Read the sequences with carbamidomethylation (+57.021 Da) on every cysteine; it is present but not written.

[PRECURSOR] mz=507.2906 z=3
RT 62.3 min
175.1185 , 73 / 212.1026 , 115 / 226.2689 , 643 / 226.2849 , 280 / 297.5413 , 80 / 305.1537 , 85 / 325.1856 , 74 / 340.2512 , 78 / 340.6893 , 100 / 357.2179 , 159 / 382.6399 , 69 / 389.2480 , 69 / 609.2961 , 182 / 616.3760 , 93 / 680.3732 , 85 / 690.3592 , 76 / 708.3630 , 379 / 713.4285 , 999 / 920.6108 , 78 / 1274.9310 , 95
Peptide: LEHTQVVPNLTLR
Certainty: confident, 99%
Also possible: none in contention
Chemical formula: C67H114N20O20
Precursor error: -1.2 ppm
Backbone bonds with an ion: 6 of 12
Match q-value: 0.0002
Source protein: Uncharacterized protein (CHLRE_12g532050v5, A0A2K3D4W4)
Protein positions: 860-872
Neutral mass: 1518.850 Da
Order not shown by the fragments: L1-Q5, N9-L10, T11-L12
Ion assignments:
175.1185 , 73 = y1 / 212.1026 , 115 = internal PN / 226.2689 , 643 = ? / 226.2849 , 280 = ? / 297.5413 , 80 = ? / 305.1537 , 85 = b5(2+) / 325.1856 , 74 = internal PNL / 340.2512 , 78 = ? / 340.6893 , 100 = ? / 357.2179 , 159 = y6(2+) / 382.6399 , 69 = ? / 389.2480 , 69 = y3 / 609.2961 , 182 = b5 / 616.3760 , 93 = y5 / 680.3732 , 85 = a6 / 690.3592 , 76 = b6-18 / 708.3630 , 379 = b6 / 713.4285 , 999 = y6 / 920.6108 , 78 = ? / 1274.9310 , 95 = ?

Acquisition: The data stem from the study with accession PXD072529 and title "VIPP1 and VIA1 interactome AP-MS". The study covers Synechocystis sp. PCC 6803 and Chlamydomonas reinhardtii. Digitonin lysis, anti-VIPP1 (Protein A Dynabeads) or anti-FLAG M2 immunoprecipitation, SDS-PAGE, in-gel reduction, alkylation and trypsin digestion; nano-LC C18 with Orbitrap Exploris 480 FAIMS DDA or Orbitrap Astral DIA. Experimental condition: extract: co-immunoprecipitation eluate, in-gel trypsin digest. Protein digestion was performed with trypsin. Fragmentation mode: HCD.